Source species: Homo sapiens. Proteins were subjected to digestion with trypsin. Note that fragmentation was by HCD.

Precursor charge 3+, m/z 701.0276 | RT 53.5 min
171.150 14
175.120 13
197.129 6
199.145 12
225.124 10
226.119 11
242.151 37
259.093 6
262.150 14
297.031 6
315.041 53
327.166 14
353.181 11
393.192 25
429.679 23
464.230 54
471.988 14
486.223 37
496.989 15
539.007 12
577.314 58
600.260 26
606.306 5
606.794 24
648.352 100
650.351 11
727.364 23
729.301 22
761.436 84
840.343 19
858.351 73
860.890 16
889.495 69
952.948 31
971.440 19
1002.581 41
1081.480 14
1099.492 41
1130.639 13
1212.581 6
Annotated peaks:
| m/z | ion |
|---|---|
| 175.120 | y1 |
| 226.119 | b2 |
| 242.151 | int LQ |
| 259.093 | int EE |
| 262.150 | y2 |
| 327.166 | b3 |
| 393.192 | y3 |
| 464.230 | y4 |
| 577.314 | y5 |
| 600.260 | b6 |
| 648.352 | y6 |
| 729.301 | b7 |
| 761.436 | y7 |
| 840.343 | b8-H2O |
| 858.351 | b8 |
| 889.495 | y8 |
| 971.440 | b9 |
| 1002.581 | y9 |
| 1081.480 | b10-H2O |
| 1099.492 | b10 |
| 1130.639 | y10 |
| 1212.581 | b11 |
Top hit: PQTSGEEELQLQLALAMSR
Probability correct: 99%
PTMs: none; Molecular formula: C88H149N25O32S; Calculated mass: 2100.0521 Da; Neutral mass: 2100.061 Da; Residues the ladder does not order: P1-Q2, S4-E6